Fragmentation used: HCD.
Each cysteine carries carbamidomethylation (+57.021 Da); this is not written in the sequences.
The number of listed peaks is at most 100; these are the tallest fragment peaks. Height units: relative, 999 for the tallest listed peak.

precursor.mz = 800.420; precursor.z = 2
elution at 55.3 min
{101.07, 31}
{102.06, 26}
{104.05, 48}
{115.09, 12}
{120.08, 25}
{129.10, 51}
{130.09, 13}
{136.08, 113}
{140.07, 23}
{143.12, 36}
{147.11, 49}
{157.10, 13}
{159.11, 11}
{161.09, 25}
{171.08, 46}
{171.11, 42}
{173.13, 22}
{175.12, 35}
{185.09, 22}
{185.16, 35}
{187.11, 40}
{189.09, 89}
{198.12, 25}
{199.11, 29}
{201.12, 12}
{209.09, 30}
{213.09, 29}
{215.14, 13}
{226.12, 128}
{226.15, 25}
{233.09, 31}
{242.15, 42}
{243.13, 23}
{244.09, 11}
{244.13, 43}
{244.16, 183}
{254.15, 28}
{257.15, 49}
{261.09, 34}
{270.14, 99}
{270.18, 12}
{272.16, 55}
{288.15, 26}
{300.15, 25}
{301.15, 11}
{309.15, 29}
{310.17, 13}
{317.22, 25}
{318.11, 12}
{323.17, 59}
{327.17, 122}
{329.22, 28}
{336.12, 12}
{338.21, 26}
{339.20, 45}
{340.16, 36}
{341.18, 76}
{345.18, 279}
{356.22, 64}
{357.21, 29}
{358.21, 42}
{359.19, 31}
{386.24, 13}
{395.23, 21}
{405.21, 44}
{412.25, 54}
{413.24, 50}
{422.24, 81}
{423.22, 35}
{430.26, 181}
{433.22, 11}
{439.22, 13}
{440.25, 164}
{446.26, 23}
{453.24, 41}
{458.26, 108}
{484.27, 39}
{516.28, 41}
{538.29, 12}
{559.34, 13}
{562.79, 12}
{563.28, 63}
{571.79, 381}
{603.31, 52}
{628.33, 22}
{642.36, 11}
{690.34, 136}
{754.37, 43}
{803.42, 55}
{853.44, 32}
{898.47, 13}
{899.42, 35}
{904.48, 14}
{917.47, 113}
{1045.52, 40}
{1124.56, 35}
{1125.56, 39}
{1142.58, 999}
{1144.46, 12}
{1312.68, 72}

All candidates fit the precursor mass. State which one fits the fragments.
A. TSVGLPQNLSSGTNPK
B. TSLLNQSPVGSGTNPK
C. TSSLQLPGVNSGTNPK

A

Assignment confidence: 0.99
Identified fragments:
y1	147.11
y2	244.16
y3	358.21
y5	516.28
y6	603.31
y7	690.34
y8	803.42
y9	917.47
y10	1045.52
y11	1142.58
y11++	571.79
y12++	628.33
y13	1312.68
b2	189.09
b3	288.15
b4	345.18
b5	458.26
y1-H2O	129.10
y1-NH3	130.09
y2-H2O	226.15
y3-NH3	341.18
y11-NH3	1125.56
y11-H2O++	562.79
y11-NH3++	563.28
b2-H2O	171.08
b3-H2O	270.14
b4-H2O	327.17
b5-H2O	440.25
b12-NH3	1124.56
a2	161.09
a5	430.26
GL-CO internal	143.12
VG internal	157.10
SV-CO internal	159.11
GL internal	171.11
LS-CO internal	173.13
SV internal	187.11
PQ-CO internal	198.12
LS internal	201.12
PQ internal	226.12
SVG internal	244.13
VGL internal	270.18
LPQ internal	339.20
PQN internal	340.16
SVGL internal	357.21
LPQN internal	453.24
Imm-Q	101.07